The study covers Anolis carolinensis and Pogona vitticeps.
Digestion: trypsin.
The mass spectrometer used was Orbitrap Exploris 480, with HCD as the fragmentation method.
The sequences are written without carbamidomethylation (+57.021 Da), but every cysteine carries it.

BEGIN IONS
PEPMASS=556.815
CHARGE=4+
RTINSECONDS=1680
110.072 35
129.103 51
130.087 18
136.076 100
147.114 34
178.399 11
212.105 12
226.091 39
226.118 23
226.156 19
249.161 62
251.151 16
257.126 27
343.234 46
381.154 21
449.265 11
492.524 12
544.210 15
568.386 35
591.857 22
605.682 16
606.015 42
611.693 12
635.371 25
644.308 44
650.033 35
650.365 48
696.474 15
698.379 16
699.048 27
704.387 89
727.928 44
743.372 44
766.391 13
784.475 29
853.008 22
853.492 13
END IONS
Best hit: LYDQHIGKSPNFQKPKPVK (0.99)
Modifications: none
Formula: C103H162N28O27
Explained intensity: 69%
Neutral mass: 2223.231 Da
Order taken from the database: G7-K8, P10-Q13, P15-K16, P17-V18
What each peak is:
110.072  immonium H
129.103  y1-H2O
130.087  y1-NH3
136.076  immonium Y
147.114  y1
212.105  int(PN)
226.156  int(KP)
249.161  a2
251.151  int(HI)
343.234  y3
381.154  int(DQH)
568.386  y5
591.857  y10^2
611.693  y16^3
635.371  y11^2
650.033  y17^3
650.365  y17^3 M+1
696.474  y6
704.387  y18^3
727.928  y13^2
784.475  y14^2
853.008  y15^2